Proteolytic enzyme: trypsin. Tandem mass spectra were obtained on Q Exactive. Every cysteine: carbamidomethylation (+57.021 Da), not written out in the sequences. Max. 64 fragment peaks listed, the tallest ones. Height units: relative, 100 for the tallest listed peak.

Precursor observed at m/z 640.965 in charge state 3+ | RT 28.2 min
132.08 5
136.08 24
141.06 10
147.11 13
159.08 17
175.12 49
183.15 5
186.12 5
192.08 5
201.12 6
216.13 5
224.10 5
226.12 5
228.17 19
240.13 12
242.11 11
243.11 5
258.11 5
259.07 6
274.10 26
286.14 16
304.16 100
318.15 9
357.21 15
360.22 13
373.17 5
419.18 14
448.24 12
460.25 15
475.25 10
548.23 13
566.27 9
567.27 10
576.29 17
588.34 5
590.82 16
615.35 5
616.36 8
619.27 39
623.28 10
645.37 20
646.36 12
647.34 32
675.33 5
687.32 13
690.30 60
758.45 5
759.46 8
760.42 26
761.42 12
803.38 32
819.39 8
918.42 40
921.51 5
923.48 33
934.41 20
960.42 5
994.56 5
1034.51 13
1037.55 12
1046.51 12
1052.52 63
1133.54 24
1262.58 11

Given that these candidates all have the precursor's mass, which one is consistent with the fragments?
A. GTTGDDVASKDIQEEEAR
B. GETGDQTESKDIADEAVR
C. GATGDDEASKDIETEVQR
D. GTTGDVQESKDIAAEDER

Select D (GTTGDVQESKDIAAEDER).

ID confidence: 0.99
Peak annotations: 175.12 (y1+) | 304.16 (y2+) | 419.18 (y3+) | 548.23 (y4+) | 619.27 (y5+) | 690.30 (y6+) | 803.38 (y7+) | 918.42 (y8+) | 1046.51 (y9+) | 1133.54 (y10+) | 567.27 (y10++) | 1262.58 (y11+) | 159.08 (b2+) | 687.32 (b14++) | 623.28 (y11-NH3++) | 141.06 (b2-H2O+) | 242.11 (b3-H2O+) | 216.13 (internal-SK) | 258.11 (internal-QE) | 274.10 (internal-TGD) | 373.17 (internal-TGDV)
Further peaks fit a co-eluting peptide: VKEYLATDNVK (2+, m/z 640.35): 147.11 (y1+) | 228.17 (b2+) | 357.21 (b3+) | 360.22 (y3+) | 475.25 (y4+) | 576.29 (y5+) | 647.34 (y6+) | 760.42 (y7+) | 923.48 (y8+) | 1034.51 (b9+) | 1052.52 (y9+)